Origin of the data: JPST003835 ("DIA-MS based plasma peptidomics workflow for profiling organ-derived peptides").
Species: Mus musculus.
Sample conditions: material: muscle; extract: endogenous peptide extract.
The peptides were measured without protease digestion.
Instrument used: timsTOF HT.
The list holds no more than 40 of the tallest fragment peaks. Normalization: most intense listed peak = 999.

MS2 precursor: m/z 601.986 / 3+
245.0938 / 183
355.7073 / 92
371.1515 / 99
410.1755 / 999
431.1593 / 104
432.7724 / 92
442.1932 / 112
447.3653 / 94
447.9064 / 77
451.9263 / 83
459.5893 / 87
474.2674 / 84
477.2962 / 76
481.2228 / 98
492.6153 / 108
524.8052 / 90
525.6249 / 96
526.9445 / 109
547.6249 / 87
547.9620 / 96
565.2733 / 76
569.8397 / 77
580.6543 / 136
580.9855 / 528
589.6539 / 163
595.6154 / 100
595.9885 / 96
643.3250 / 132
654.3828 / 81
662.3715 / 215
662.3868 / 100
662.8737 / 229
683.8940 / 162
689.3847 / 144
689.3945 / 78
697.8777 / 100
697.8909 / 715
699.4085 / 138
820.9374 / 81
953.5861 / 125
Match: GGAKRVIISAPSADAPM[+15.9949]F - 60%; something else - 40%
Observed mass: 1802.936 Da
Peak assignments:
245.0938 / 183 (?)
355.7073 / 92 (?)
371.1515 / 99 (?)
410.1755 / 999 (y3)
431.1593 / 104 (int. DAPM[+15.9949])
432.7724 / 92 (b9-H2O++)
442.1932 / 112 (int. PSADA)
447.3653 / 94 (?)
447.9064 / 77 (?)
451.9263 / 83 (?)
459.5893 / 87 (?)
474.2674 / 84 (?)
477.2962 / 76 (b10++)
481.2228 / 98 (?)
492.6153 / 108 (?)
524.8052 / 90 (?)
525.6249 / 96 (?)
526.9445 / 109 (?)
547.6249 / 87 (?)
547.9620 / 96 (?)
565.2733 / 76 (?)
569.8397 / 77 (?)
580.6543 / 136 (precursor-CH4SO+++)
580.9855 / 528 (?)
589.6539 / 163 (?)
595.6154 / 100 (?)
595.9885 / 96 (?)
643.3250 / 132 (?)
654.3828 / 81 (?)
662.3715 / 215 (b14++)
662.3868 / 100 (?)
662.8737 / 229 (b14++ M+1)
683.8940 / 162 (?)
689.3847 / 144 (?)
689.3945 / 78 (?)
697.8777 / 100 (?)
697.8909 / 715 (b15++)
699.4085 / 138 (?)
820.9374 / 81 (?)
953.5861 / 125 (b10)